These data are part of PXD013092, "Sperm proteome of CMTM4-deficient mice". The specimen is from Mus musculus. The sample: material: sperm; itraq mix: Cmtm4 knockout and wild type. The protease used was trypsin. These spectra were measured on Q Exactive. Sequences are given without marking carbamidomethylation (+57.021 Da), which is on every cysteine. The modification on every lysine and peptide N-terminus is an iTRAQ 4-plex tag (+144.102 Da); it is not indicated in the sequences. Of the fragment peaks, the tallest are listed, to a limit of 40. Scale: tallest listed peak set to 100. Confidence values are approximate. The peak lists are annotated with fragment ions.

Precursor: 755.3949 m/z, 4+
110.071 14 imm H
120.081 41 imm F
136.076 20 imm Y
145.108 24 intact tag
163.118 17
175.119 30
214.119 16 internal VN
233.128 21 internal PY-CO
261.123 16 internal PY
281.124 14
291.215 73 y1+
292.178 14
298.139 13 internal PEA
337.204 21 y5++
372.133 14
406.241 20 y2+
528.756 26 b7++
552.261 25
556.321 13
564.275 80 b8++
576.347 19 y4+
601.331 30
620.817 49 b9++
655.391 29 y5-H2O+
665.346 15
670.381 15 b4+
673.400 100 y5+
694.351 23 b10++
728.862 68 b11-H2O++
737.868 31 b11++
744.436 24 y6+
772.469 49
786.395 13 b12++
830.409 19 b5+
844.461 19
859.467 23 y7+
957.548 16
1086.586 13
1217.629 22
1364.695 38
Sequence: QLFHCPEALFSPYLVNVDAPGIDK (confidence 99%)
Mods: only the fixed ones
Monoisotopic mass: 3017.5564 Da
Precursor mass error: -2.0 ppm
Matched intensity: 71%
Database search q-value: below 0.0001
Protein: Actin-related protein T3 (Actrt3, Q8BXF8)
Residues: 247-270
Neutral mass: 3017.550 Da